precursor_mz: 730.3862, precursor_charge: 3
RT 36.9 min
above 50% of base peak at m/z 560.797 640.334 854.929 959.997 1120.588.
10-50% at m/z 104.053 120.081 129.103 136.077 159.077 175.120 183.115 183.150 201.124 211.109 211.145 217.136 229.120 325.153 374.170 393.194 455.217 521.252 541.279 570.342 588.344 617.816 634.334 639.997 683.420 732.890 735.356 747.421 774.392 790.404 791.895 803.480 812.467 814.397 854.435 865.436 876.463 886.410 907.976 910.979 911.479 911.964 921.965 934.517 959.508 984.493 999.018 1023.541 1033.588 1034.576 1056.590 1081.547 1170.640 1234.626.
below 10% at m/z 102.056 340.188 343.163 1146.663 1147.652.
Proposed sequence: TGIPLEDGEMIVMSKSLNVR
P(correct): 90%
Mods: none
Monoisotopic mass: 2188.1232 Da
Precursor error: +6.2 ppm
Matched intensity: 16%
Backbone bonds with an ion: 10 of 19
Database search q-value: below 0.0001
Protein: Thymidylate synthase (SAMN02745219_02458, A0A1M6IZ61)
Residues: 216-235
Neutral mass: 2188.137 Da
Residues the ladder does not order: T1-G2, E6-M10, S14-K15, S16-V19
Identified fragments: 102.056 E immonium | 104.053 M immonium | 159.077 b2 | 175.120 y1 | 570.342 y5-H2O | 588.344 y5 | 639.997 y17+++ | 803.480 y7 | 854.435 y15++ | 910.979 y16++ | 934.517 y8 | 959.508 y17++ | 999.018 b19-H2O++ | 1033.588 y9 | 1146.663 y10

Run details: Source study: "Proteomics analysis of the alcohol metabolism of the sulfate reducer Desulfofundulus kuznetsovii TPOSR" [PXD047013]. Sampled organism(s): Desulfofundulus sp. TPOSR. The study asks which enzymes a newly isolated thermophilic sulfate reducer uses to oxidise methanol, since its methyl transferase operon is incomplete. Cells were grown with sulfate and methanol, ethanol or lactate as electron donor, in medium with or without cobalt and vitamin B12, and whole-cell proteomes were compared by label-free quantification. The sample: strain: TPOSR (DSM 110707); genome: GCF_011393055.1; material: cells; treatment: lactate (20 mM) as electron donor; time: mid-exponential phase. Protein digestion was performed with trypsin. The mass spectrometer used was Orbitrap Exploris 480, with HCD as the fragmentation method.